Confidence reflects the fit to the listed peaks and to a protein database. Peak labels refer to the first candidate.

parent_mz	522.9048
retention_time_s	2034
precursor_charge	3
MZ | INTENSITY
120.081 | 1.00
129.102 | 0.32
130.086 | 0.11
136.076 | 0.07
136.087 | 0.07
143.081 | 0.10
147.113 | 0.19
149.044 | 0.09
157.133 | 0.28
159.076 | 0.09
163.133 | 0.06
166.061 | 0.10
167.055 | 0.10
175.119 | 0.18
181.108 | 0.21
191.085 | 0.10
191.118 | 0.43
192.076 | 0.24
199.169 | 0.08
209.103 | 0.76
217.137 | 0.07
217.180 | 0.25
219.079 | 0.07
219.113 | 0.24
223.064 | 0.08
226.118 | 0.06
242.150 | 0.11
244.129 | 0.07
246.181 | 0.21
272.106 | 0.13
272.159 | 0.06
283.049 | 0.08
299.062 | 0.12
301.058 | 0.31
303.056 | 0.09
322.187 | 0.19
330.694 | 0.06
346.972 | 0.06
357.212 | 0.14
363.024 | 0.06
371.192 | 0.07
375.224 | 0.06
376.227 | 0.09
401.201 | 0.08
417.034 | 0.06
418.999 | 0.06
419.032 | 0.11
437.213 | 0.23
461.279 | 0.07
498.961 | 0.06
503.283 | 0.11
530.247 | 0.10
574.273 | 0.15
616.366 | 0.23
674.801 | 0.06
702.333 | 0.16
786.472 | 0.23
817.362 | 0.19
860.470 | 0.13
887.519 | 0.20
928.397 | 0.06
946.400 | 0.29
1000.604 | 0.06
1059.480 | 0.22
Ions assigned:
mz,ion
175.119,y1 +R
437.213,y3 +FD
574.273,y4 +H
702.333,y5 +Q
817.362,y6 +D
946.400,y7 +E
1059.480,y8 +L
530.247,y8^2+
674.801,y11^2+ +ASM
219.113,b2 +FA
928.397,y7-H2O
191.118,a2
120.081,immonium F
Proposed peptide: FAASMLEDQHFDR (0.99)
PTMs: none
Monoisotopic mass: 1565.6933 Da
Share of listed intensity explained: 33%
Cleavages seen: 8 of 12
Neutral mass: 1565.693 Da
Order taken from the database: F1-A2, A3-M5, F11-D12
Likely also present: AHIDKLTGILQEVK (3+, m/z 522.31): y1 147.113, b2 209.103, y2 246.181, b3 322.187, y3 375.224, y4 503.283, y5 616.366, y7 786.472, y8 887.519, y9 1000.604

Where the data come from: Digestion: trypsin. Recorded on Orbitrap Fusion.